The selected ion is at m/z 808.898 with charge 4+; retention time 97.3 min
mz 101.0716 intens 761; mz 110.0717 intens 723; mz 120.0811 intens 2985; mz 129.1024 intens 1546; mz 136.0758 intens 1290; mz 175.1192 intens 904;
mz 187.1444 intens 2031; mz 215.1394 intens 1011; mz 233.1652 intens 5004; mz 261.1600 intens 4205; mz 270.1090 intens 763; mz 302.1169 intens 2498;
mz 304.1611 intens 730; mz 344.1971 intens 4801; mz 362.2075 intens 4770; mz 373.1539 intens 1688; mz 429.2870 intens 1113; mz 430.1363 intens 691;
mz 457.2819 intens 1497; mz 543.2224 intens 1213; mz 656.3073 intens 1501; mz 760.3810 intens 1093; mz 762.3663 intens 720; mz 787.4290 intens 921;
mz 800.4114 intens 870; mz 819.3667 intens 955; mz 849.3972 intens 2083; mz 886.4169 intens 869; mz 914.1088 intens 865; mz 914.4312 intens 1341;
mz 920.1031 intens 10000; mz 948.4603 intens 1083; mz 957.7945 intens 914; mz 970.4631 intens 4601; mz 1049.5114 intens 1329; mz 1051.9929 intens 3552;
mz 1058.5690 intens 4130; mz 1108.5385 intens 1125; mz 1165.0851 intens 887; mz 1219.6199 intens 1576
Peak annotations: Imm-H (110.0717); Imm-F (120.0811); Imm-Y (136.0758); y1 (175.1192); TL-CO internal (187.1444); TL internal (215.1394); a2 (233.1652); b2 (261.1600); PGN(deam) internal (270.1090); y2 (304.1611); b3-H2O (344.1971); b3 (362.2075); b4-H2O (457.2819); PGN(deam)C(cam)L internal (543.2224); PGN(deam)C(cam)LI internal (656.3073); y13++ (760.3810); y6 (762.3663); y7 (849.3972); y15++ (886.4169); y24+++ (920.1031); y8 (948.4603); y25+++ (957.7945); y17++ (970.4631); y9 (1049.5114); y18++ (1051.9929); y19++ (1108.5385); y20++ (1165.0851); y11 (1219.6199)
Putative peptide: IFTLPGN(deam)C(cam)LIYPAHDYHGLTVSTVEEER (low, 55%); else IFTLPGNC(cam)LIYPAHDYHGLTVSTVEEER with an M+1 precursor (low, 40%)
Either deamidation, or the instrument picked a heavier isotope.

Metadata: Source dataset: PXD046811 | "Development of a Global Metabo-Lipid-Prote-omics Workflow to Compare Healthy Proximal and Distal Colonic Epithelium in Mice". The specimen is from Mus musculus. Recorded for this sample: genotype: wild type; health: healthy. Proteolysis: trypsin. Recorded with HCD fragmentation (instrument: Q Exactive HF-X).